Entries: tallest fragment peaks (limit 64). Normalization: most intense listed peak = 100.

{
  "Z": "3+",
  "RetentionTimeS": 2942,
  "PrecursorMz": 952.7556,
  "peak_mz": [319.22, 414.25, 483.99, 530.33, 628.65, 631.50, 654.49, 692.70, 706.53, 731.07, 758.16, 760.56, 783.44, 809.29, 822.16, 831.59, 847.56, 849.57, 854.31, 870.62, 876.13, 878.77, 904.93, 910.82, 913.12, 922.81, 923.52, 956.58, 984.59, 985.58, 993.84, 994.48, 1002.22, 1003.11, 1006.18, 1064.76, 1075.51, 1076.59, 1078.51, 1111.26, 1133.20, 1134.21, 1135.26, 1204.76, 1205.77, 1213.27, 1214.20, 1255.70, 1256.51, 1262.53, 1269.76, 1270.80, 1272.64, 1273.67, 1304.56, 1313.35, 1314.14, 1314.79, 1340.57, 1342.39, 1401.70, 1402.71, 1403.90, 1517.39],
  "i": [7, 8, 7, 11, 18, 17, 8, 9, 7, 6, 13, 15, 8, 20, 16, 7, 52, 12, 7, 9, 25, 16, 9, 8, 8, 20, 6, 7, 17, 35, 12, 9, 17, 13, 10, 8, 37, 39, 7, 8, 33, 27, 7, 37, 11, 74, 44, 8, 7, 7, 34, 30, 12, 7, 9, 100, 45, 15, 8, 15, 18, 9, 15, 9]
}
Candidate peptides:
* AC[Carbamidomethyl]SLC[Carbamidomethyl]DFC[Carbamidomethyl]SLKLEQC[Carbamidomethyl]HSETNLQR: very strong
PTMs: carbamidomethylation on C2, carbamidomethylation on C5, carbamidomethylation on C8 and carbamidomethylation on C15; Molecular formula: C115H186N36O41S4; Matched intensity: 51%; Bond coverage: 16 of 22; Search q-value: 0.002; Observed mass: 2855.245 Da; Specificity: one end was not made by the enzyme; Residues the ladder does not order: A1-C2, C8-S9, Q14-C15, N20-R23
Fragment matches:
- 530.33: y4
- 631.50: y5
- 760.56: y6
- 847.56: y7
- 984.59: y8
- 1272.64: y10
- 1401.70: y11
- 758.16: y12^2+
- 822.16: y13^2+
- 878.77: y14^2+
- 1002.22: y16^2+
- 1075.51: y17^2+
- 1133.20: y18^2+
- 1213.27: y19^2+
- 809.29: y19^3+
- 1269.76: y20^2+
- 1313.35: y21^2+
- 876.13: y21^3+
- 319.22: b3
- 854.31: b7
- 1255.70: y10-NH3
- 913.12: y15-H2O^2+
- 414.25: b4-H2O
- 1256.51: y10-NH3 iso1
- 1273.67: y10 iso1
- 1402.71: y11 iso1

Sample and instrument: Taxon: Sus scrofa domesticus. Conditions of this sample: strain: Pietrain; material: epididymal spermatozoa; health: mature fertile; fraction: gel band 17; extract: SDS extraction, SDS-PAGE in-gel tryptic digest. Proteolysis was carried out with trypsin. Note that the data were acquired on LTQ Orbitrap Velos with CID fragmentation. Fragment tolerance: 0.5 m/z.